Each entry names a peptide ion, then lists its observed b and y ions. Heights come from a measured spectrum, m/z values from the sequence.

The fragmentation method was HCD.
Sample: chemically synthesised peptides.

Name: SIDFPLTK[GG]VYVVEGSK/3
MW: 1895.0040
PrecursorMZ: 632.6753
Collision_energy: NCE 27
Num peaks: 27
147.113 2 y1
201.123 18 b2
291.166 5 y3
316.150 18 b3
391.208 2 y7^2
420.209 6 y4
463.219 3 b4
508.774 1 b8^2
519.277 13 y5
560.271 1 b5
561.811 3 y9^2
612.335 8 y10^2
618.346 13 y6
668.877 3 y11^2
673.356 1 b6
717.404 100 y12^2
774.403 1 b7
781.409 28 y7
790.938 20 y13^2
848.451 31 y14^2
880.477 12 y8
1016.541 3 b8
1115.609 2 b9
1122.615 5 y9
1223.663 8 y10
1336.747 2 y11
1433.800 3 y12

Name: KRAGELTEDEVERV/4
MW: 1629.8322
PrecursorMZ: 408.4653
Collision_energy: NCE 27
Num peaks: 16
118.086 14 y1
251.653 7 y4^2
271.656 2 b5^2
274.187 14 y2
328.198 7 b6^2
378.722 13 b7^2
403.230 100 y3
443.243 16 b8^2
500.757 58 b9^2
502.298 52 y4
542.305 7 b5
565.278 28 b10^2
631.341 9 y5
655.389 7 b6
746.368 3 y6
1000.506 3 b9

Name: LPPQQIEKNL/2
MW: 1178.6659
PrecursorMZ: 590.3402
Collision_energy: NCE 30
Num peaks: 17
211.144 22 b2
246.145 8 y2
374.240 4 y3
436.255 2 b4
485.272 16 y8^2
503.282 3 y4
524.793 6 b9^2
533.798 100 y9^2
564.314 6 b5
616.366 3 y5
677.398 4 b6
744.425 3 y6
806.441 6 b7
872.484 2 y7
934.536 6 b8
969.536 46 y8
1066.589 4 y9